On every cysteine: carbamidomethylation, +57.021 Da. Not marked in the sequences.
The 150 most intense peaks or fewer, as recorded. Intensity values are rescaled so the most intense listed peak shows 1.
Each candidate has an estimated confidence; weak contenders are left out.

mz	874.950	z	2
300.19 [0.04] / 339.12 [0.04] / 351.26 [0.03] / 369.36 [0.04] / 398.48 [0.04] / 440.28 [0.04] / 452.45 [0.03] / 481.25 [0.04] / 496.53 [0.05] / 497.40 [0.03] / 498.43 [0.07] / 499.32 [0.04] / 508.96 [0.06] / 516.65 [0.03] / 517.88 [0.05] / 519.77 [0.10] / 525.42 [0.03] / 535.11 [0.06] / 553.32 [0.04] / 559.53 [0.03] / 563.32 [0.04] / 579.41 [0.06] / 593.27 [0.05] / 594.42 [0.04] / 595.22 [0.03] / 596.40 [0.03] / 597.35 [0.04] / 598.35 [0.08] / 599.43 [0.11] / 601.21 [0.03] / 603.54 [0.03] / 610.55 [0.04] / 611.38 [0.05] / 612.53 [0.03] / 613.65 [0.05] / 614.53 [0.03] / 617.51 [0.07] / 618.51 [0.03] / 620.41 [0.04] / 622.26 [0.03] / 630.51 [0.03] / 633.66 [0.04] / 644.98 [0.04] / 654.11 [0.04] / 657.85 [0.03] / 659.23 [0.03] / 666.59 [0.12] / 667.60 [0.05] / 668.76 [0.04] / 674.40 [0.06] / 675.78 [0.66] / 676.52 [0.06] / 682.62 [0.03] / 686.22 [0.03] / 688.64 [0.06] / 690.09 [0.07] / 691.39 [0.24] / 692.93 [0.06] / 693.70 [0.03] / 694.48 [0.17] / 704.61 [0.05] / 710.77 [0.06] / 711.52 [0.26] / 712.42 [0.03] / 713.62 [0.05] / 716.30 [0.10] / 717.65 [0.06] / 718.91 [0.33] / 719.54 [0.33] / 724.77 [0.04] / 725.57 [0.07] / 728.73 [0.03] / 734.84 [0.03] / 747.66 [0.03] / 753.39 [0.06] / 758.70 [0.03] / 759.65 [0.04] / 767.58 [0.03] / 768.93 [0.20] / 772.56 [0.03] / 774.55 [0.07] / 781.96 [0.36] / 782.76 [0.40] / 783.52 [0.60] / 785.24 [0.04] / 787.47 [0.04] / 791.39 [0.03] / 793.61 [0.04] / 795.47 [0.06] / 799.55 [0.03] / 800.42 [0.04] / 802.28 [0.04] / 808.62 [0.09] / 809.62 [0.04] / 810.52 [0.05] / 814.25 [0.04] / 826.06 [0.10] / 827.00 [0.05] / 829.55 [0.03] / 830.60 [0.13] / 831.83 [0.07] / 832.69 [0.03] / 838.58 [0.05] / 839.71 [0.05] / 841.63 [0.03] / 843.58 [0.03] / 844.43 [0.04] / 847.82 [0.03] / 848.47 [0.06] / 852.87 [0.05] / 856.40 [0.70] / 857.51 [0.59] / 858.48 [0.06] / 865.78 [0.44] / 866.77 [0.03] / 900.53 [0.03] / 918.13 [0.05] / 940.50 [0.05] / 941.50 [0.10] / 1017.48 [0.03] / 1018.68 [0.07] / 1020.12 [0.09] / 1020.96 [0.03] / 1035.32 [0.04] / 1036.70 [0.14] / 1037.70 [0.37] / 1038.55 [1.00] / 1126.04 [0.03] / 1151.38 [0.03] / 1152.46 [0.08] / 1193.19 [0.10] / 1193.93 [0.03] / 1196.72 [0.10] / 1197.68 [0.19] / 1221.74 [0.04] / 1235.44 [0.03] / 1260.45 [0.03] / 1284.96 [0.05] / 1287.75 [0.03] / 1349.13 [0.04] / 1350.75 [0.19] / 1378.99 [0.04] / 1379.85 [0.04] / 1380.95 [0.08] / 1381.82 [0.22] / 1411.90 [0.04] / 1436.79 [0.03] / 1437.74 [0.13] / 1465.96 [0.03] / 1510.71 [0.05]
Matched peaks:
y6: 716.30
y7 +A: 787.47
y8 +G: 844.43
y9 +P: 941.50
y10 +P: 1038.55
y10 2+: 519.77
y11 +N: 1152.46
y13 +PT: 1350.75
y13 2+: 675.78
y14 +S: 1437.74
y14 2+: 719.54
y15 2+ +V: 768.93
b7: 711.52
b8 +P: 808.62
b13: 1221.74
y5-NH3: 598.35
b6-H2O: 579.41
b7-NH3: 694.48
parent-H2O 2+: 865.78
b7 isotope: 712.42
b8 isotope: 809.62
Sequences that fit:
#1 VLVSPTNPPGATSSCQK(+6.02) (confidence 98%)
Modified residues: a heavy SILAC label on K17
Elemental formula: C67[13C]6H123N21O26S
Monoisotopic mass: 1747.8870 Da
Cleavages seen: 10 of 16
Protein match: General vesicular transport factor p115 (Uso1, Q9Z1Z0)
Location: 289-305
Protein's organism: Mus musculus
Order taken from the database: V1-L2, P5-T6, T12-S13, S14-K17

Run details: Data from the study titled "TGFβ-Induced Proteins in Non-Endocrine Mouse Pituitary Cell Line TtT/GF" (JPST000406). Sampled organism(s): Mus musculus. Conditions of this sample: strain: TtT/GF; material: cultured cells; silac mix: vehicle (light) and SB431542 TGFβ receptor I inhibitor (heavy); fraction: fraction 17. Enzyme used for proteolysis: trypsin. Mass spectrometer used: LTQ Orbitrap. Fragment tolerance: 0.5 m/z.